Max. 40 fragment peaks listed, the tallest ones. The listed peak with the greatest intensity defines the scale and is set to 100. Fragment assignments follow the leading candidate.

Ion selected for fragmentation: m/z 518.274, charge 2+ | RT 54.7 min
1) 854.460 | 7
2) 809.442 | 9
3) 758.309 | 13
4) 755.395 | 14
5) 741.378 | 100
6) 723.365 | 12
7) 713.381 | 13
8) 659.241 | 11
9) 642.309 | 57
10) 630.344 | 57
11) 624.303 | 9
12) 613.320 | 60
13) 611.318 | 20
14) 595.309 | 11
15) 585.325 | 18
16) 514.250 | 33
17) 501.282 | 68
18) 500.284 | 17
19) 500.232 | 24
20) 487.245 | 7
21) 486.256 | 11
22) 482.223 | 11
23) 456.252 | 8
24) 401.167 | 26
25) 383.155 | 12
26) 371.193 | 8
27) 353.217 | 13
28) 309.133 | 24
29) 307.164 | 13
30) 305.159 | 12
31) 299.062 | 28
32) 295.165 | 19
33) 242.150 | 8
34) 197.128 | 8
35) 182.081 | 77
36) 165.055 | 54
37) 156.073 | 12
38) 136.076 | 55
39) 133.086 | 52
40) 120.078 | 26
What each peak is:
  182.08 y1
  295.17 y2
  197.13 b2
  371.19 b4
  500.23 b5
  613.32 b6
  741.38 b7
  854.46 b8
  482.22 b5-H2O
  595.31 b6-H2O
  723.37 b7-H2O
  585.33 a6
  713.38 a7
  401.17 int(PSSE)
  514.25 int(PSSEL)
  642.31 int(PSSELQ)
  136.08 Y immonium
Ranking:
- VPSSELQIY, probability 0.95
Modified residues: none | Formula: C47H74N10O16 | Share of listed intensity explained: 52% | Bonds covered: 6 of 8 | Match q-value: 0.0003 | Protein: Histone deacetylase complex subunit SAP18 (SAP18, O00422) | Protein positions: 51-59 | Organism: Homo sapiens | Measured neutral mass: 1034.533 Da | Order not shown by the fragments: V1-P2

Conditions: Taxon: Homo sapiens. Conditions of this sample: strain: C1R.B*35:01; material: B-lymphoblastoid cells; genotype: transfected with HLA-B*35:01; treatment: uninfected; extract: HLA class I peptides immunopurified with W6/32 antibody; fraction: pool 8. No protease was added before measurement. The spectra were recorded on Q Exactive.